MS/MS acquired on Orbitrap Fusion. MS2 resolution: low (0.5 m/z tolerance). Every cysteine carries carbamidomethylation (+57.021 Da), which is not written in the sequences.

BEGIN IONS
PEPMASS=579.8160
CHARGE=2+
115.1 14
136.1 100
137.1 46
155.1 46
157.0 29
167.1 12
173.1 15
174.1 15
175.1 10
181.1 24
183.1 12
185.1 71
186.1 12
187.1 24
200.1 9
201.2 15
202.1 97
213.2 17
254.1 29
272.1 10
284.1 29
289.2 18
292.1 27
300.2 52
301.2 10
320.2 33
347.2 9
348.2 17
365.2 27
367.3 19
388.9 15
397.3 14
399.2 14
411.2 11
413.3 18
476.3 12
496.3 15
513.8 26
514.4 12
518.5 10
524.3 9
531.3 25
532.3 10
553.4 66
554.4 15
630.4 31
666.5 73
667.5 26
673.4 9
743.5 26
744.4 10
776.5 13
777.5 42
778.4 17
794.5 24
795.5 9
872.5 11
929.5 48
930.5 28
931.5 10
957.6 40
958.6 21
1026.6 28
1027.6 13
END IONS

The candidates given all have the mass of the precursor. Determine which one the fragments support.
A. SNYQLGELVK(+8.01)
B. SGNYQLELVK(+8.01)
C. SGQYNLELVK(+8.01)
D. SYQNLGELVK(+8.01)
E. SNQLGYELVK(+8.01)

The answer is SNYQLGELVK(+8.01), option A.

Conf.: 0.99
Marked peaks:
imm Y	136.1
b2	202.1
y6	666.5
b2-NH3	185.1
y5	553.4
y1	155.1
y7-NH3	777.5
y8	957.6
y2	254.1
b3	365.2
y6 13C	667.5
y7	794.5
y8 13C	958.6
y3	367.3
y7-NH3 13C	778.4
b3-NH3	348.2
y5 13C	554.4
y4	496.3
y7-H2O	776.5
b4-NH3	476.3
b3-H2O	347.2
y7 13C	795.5